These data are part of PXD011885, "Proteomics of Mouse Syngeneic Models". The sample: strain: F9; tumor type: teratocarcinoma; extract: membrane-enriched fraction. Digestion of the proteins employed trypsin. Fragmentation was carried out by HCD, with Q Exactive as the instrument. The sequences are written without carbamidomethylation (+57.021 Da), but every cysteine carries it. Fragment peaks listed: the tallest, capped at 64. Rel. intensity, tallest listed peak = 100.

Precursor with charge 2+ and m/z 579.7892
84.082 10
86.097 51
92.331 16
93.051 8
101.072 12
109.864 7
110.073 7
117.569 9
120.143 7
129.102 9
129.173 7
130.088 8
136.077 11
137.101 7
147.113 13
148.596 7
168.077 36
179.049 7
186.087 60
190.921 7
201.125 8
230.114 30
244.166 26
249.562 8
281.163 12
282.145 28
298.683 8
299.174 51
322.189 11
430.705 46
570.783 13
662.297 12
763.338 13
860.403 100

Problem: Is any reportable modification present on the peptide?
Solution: No, nothing to report.

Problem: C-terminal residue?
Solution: Lysine (K).

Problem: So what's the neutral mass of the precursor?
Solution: 1157.564 Da, which is the difference m/z − 1.00728 multiplied by 2.

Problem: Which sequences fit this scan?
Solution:
#1 QGIPTTDDSPK, 99%

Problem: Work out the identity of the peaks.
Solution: imm K-NH3 = 84.082; imm L/I = 86.097; a1 = 101.072; y1-H2O = 129.102; y1-NH3 = 130.088; y1 = 147.113; b2-H2O = 168.077; b2 = 186.087; y2 = 244.166; b3-H2O = 281.163; b3-NH3 = 282.145; b3 = 299.174; y8++ = 430.705; precursor-H2O++ = 570.783; y6 = 662.297; y8 = 860.403